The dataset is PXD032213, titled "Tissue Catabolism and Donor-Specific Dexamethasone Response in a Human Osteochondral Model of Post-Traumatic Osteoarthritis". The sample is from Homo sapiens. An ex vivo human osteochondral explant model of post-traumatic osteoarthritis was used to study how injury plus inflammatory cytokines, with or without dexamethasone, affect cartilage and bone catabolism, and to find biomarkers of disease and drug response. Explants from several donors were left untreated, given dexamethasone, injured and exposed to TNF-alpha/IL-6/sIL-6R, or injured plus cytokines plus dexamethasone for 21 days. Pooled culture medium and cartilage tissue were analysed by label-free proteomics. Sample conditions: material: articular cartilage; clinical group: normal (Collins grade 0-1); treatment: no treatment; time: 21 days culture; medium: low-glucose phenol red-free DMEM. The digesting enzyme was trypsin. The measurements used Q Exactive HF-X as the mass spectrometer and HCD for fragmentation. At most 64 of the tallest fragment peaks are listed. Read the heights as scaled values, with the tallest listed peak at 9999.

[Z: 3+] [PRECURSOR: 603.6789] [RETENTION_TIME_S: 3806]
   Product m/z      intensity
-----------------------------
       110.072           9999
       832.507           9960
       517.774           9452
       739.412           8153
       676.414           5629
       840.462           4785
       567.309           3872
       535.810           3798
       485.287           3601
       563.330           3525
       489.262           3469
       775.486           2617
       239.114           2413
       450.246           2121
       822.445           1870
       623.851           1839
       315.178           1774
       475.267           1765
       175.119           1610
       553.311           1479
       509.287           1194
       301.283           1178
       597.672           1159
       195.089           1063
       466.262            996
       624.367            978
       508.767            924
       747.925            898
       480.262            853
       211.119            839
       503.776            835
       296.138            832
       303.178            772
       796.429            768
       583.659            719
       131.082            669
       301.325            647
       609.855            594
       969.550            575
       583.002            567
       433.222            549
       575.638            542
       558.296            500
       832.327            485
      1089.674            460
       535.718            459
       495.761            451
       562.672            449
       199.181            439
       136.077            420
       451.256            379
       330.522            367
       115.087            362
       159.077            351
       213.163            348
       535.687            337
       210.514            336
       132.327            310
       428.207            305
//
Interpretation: SARPVLDTHGVIIFGAR
Probability: 99%
Modified residues: none; Molecular formula: C81H133N25O22; Calculated mass: 1808.0057 Da; Bond coverage: 11 of 16; Protein match: Collagen alpha-2(XI) chain (COL11A2, P13942); Location: 178-194; Precursor neutral mass: 1808.015 Da
Labelled peaks: y1 175.12; y3 303.18; y4 450.25; y5 563.33; y6 676.41; y7 775.49; y8 832.51; y9++ 485.29; y10++ 535.81; y14++ 747.93; b2 159.08; b3 315.18; b7 739.41; b8 840.46; b9++ 489.26; b10++ 517.77; b11++ 567.31; b12++ 623.85; y4-NH3 433.22; b8-H2O 822.45; b9-H2O++ 480.26; b10-H2O++ 508.77; a2 131.08; precursor-H2O+++ 597.67; int. HG 195.09; int. TH-CO 211.12; int. TH 239.11; int. THG 296.14; imm H 110.07